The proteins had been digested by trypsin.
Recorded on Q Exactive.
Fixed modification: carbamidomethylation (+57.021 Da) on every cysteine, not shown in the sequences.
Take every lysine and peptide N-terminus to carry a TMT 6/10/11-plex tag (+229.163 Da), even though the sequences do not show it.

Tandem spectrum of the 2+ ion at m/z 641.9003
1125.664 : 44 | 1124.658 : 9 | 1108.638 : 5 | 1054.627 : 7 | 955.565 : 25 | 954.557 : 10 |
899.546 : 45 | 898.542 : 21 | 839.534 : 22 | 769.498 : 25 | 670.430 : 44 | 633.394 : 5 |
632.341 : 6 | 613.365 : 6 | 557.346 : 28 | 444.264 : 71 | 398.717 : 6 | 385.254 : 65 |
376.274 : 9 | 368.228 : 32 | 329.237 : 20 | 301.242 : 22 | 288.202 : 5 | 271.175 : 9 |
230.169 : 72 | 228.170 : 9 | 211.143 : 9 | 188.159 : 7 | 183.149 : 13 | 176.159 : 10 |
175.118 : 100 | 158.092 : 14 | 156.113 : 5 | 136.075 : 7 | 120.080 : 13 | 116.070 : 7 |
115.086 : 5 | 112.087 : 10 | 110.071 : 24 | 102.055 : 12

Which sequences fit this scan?
VDILVEPLR (prob. 0.99)

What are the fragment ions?
E immonium: 102.055
R-NH3 immonium: 112.087
y(1)-NH3+: 158.092
y(1)+: 175.118
int. PL-CO: 183.149
int. PL: 211.143
intact tag: 230.169
y(2)-NH3+: 271.175
y(2)+: 288.202
a(1)+: 301.242
b(1)+: 329.237
y(3)-NH3+: 368.228
y(3)+: 385.254
b(2)+: 444.264
b(3)+: 557.346
y(5)+: 613.365
b(4)+: 670.430
b(5)+: 769.498
y(7)+: 839.534
b(6)+: 898.542
y(8)+: 954.557

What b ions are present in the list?
b1, b2, b3, b4, b5 and b6.

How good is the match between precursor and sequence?
The theoretical m/z is 641.9002, which gives an error of +0.1 ppm.

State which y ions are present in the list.
y1, y2, y3, y5, y7 and y8.